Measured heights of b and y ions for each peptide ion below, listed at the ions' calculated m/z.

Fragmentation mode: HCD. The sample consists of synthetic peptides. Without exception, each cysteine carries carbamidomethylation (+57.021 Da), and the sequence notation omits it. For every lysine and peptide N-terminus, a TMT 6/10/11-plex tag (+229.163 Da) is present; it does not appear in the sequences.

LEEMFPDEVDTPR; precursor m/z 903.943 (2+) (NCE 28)
175.119[7.0] y1+, 272.172[14.0] y2+, 343.254[23.0] b1+, 373.219[100.0] y3+, 472.297[19.0] b2+,
488.246[4.0] y4+, 587.315[14.0] y5+, 601.339[23.0] b3+, 716.357[50.0] y6+, 732.380[26.0] b4+,
879.448[46.0] b5+, 928.437[27.0] y8+, 976.501[2.0] b6+, 1075.505[12.0] y9+, 1091.528[38.0] b7+,
1206.546[13.0] y10+, 1220.571[13.0] b8+, 1319.639[5.0] b9+, 1335.589[10.0] y11+, 1434.666[45.0] b10+,
1464.631[15.0] y12+, 1535.714[9.0] b11+

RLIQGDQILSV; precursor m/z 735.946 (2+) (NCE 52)
118.086[11.0] y1+, 205.118[15.0] y2+, 386.271[24.0] b1+, 399.263[8.0] b5++, 456.777[100.0] b6++,
499.355[6.0] b2+, 520.806[5.0] b7++, 612.439[10.0] b3+, 740.498[3.0] b4+, 797.519[6.0] b5+,
912.546[48.0] b6+, 1040.605[4.0] b7+

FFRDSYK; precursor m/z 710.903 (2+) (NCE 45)
376.276[42.0] y1+, 377.239[100.0] b1+, 398.221[4.0] b4++, 449.253[2.0] y5++, 522.787[4.0] y6++,
524.307[39.0] b2+, 539.339[18.0] y2+, 626.371[50.0] y3+, 680.408[25.0] b3+, 741.398[20.0] y4+,
795.435[31.0] b4+, 882.467[7.0] b5+, 897.499[3.0] y5+, 1044.568[4.0] y6+, 1045.530[12.0] b6+

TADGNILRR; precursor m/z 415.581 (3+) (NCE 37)
175.119[86.0] y1+, 222.656[2.0] y3++, 279.198[6.0] y4++, 331.220[31.0] y2+, 336.219[5.0] y5++,
364.730[100.0] y6++, 402.255[38.0] b2+, 422.243[4.0] y7++, 444.304[11.0] y3+, 457.761[12.0] y8++,
517.282[92.0] b3+, 535.811[7.0] b8++, 557.388[4.0] y4+, 574.303[53.0] b4+, 688.346[65.0] b5+,
728.453[4.0] y6+, 801.430[8.0] b6+, 843.480[2.0] y7+, 914.517[7.0] y8+

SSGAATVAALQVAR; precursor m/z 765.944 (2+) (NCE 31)
175.119[96.3] y1+, 317.202[100.0] b1+, 345.224[16.7] y3+, 404.234[66.7] b2+, 461.256[20.4] b3+,
532.293[74.1] b4+, 586.367[16.7] y5+, 603.330[57.4] b5+, 657.404[20.4] y6+, 704.378[64.8] b6+,
728.441[44.4] y7+, 803.446[38.9] b7+, 827.510[35.2] y8+, 874.483[63.0] b8+, 928.557[50.0] y9+,
945.520[83.3] b9+, 999.595[63.0] y10+, 1058.604[27.8] b10+, 1070.632[18.5] y11+, 1127.653[51.9] y12+,
1186.663[29.6] b11+, 1214.685[51.9] y13+, 1356.768[22.2] b13+

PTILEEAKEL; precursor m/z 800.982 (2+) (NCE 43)
327.223[2.0] b1+, 428.271[100.0] b2+, 541.355[71.0] b3+, 618.402[24.0] y3+, 654.439[46.0] b4+,
670.913[6.0] b8++, 689.440[33.0] y4+, 735.434[3.0] b9++, 783.481[42.0] b5+, 818.482[22.0] y5+,
912.524[40.0] b6+, 947.525[19.0] y6+, 983.561[18.0] b7+, 1060.609[15.0] y7+, 1173.693[5.0] y8+,
1274.740[4.0] y9+

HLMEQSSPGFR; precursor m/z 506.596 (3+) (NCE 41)
175.119[20.0] y1+, 184.118[4.0] b1++, 238.634[9.0] y4++, 240.660[7.0] b2++, 306.180[3.0] b3++,
322.187[4.0] y2+, 367.229[100.0] b1+, 370.702[6.0] b4++, 379.209[13.0] y3+, 476.262[34.0] y4+,
480.313[69.0] b2+, 563.294[11.0] y5+, 611.354[19.0] b3+, 650.326[22.0] y6+, 740.396[11.0] b4+,
778.384[6.0] y7+, 868.455[1.0] b5+, 907.427[5.0] y8+